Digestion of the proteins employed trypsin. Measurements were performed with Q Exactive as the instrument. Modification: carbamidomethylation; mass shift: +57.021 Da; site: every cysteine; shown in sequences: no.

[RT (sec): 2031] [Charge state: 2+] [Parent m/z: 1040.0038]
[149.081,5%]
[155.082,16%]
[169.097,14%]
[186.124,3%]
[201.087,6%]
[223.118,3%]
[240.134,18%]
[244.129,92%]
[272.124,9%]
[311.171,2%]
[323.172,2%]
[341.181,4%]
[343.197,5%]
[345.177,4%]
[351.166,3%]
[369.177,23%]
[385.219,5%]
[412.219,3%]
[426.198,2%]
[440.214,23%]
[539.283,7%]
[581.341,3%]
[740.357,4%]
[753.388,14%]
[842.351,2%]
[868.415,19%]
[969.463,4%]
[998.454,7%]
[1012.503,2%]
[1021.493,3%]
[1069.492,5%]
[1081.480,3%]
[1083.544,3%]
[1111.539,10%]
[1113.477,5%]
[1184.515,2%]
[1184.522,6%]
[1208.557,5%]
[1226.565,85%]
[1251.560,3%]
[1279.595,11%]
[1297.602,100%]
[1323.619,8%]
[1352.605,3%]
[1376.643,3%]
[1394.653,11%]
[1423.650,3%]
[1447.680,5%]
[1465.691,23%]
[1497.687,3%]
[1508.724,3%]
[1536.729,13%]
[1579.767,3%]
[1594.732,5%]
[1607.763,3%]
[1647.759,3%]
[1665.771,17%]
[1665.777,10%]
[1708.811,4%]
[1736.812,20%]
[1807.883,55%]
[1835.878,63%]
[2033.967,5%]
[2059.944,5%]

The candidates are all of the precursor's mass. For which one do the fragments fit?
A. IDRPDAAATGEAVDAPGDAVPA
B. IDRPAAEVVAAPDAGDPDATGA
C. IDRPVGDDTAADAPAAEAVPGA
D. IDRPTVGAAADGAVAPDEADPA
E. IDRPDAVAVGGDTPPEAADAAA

C, sequence IDRPVGDDTAADAPAAEAVPGA. Matched b and y ions stand at 3 for A, 2 for B, 16 for C, 1 for D and 1 for E.

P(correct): 0.99
Peak identities:
* 155.08 = internal PG
* 169.10 = internal AP
* 201.09 = internal AE
* 240.13 = internal APA
* 244.13 = y3
* 272.12 = internal VGD
* 311.17 = internal APAA
* 343.20 = y4
* 369.18 = internal PVGD
* 385.22 = b3
* 440.21 = internal PAAEA
* 539.28 = internal PAAEAV
* 581.34 = b5
* 753.39 = b7
* 868.42 = b8
* 969.46 = b9
* 1021.49 = y12-H2O
* 1083.54 = a11
* 1111.54 = b11
* 1208.56 = b12-H2O
* 1226.57 = b12
* 1279.60 = b13-H2O
* 1297.60 = b13
* 1376.64 = b14-H2O
* 1394.65 = b14
* 1447.68 = b15-H2O
* 1465.69 = b15
* 1508.72 = a16
* 1536.73 = b16
* 1647.76 = b17-H2O
* 1665.77 = b17
* 1708.81 = a18
* 1736.81 = b18
* 1807.88 = a19
* 1835.88 = b19